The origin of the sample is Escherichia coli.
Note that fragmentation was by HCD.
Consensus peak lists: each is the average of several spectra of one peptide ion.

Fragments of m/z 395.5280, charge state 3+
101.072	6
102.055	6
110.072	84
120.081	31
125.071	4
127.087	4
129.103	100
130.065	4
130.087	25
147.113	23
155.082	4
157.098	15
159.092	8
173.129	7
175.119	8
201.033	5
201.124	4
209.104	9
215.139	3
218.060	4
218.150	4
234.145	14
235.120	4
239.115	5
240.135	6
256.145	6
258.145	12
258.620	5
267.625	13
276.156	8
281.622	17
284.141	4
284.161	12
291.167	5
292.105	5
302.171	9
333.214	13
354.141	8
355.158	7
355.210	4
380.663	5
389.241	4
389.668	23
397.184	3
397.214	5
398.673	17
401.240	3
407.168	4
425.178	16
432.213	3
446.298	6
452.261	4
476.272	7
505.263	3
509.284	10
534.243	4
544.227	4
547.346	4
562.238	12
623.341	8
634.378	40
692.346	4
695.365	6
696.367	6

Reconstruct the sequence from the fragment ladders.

The 3+ precursor at m/z 395.5280 corresponds to a neutral mass of 1183.562 Da.

From a start of water plus a proton (19.018), the y ions read from the C-terminal end:
y1 147.113: +128.095 = K
y2 276.156: +129.043 = E
y3 389.241: +113.085 = L/I
y4 476.272: +87.031 = S
y5 623.341: +147.069 = F
Gap between the last y ion and the whole peptide (MH+): 561.23 = a gap, left open

b series from the N-terminal end, starting value H+ (1.007):
b2 239.115: +238.108 = a gap that fits H + T (order open)
b3 354.141: +115.026 = D
b4 425.178: +71.037 = A
b5 562.238: +137.060 = H

So far the sequence reads {238.108}DAHFSLEK, with masses in place of the unread parts. L is written for L/I.

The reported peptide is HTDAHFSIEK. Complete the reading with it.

238.108: HT, 238.107 by calculation
Peptide mass: 1183.562 Da (calculated).

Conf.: 99%
Ions assigned: 102.055 immonium E | 110.072 immonium H | 120.081 immonium F | 129.103 y1-H2O | 130.087 y1-NH3 | 147.113 y1 | 173.129 internal SI-CO | 201.124 internal SI | 209.104 internal AH | 239.115 b2 | 258.145 y2-H2O | 276.156 y2 | 281.622 b5^2 | 354.141 b3 | 355.158 b6^2 | 389.241 y3 | 389.668 b7-H2O^2 | 397.184 a4 | 398.673 b7^2 | 407.168 b4-H2O | 425.178 b4 | 476.272 y4 | 534.243 a5 | 544.227 b5-H2O | 562.238 b5 | 623.341 y5